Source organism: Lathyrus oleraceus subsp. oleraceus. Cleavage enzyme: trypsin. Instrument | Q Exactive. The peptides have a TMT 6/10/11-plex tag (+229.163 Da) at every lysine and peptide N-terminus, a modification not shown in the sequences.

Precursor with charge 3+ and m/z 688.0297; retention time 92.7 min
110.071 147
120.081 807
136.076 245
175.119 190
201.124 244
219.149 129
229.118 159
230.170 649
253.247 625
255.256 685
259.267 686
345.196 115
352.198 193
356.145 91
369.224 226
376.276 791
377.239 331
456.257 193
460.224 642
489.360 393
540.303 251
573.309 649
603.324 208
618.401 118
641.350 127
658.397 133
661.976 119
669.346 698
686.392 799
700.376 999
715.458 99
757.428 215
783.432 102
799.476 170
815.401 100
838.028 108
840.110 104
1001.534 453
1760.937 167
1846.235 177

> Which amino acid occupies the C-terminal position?
R, that is, arginine.

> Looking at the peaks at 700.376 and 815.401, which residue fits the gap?
Peak-to-peak difference 115.025; matches aspartate (D), residue mass 115.027.

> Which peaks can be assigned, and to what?
700.376 (y6); 120.081 (F immonium); 686.392 (b4); 573.309 (b3); 230.170 (cleaved tag); 460.224 (b2); 1001.534 (b7); 201.124 (int LS); 369.224 (y3); 603.324 (y5); 456.257 (y4); 352.198 (y3-NH3); 175.119 (y1); 799.476 (b5); 229.118 (int DL); 658.397 (a4); 345.196 (b1); 815.401 (y7)

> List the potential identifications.
DDLLLSDVFDPFSPPR, probability 99%

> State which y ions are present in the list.
y1, y3, y4, y5, y6 and y7.

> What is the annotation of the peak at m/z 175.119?
mz=175.119; ion=y1; description=the last residue (R), charge 1+

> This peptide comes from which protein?
Heat shock 22 kDa protein, mitochondrial (HSP22, P46254, Pisum sativum), residues 62 to 77 (shared; other genes: 1).

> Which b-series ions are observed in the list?
b1, b2, b3, b4, b5 and b7.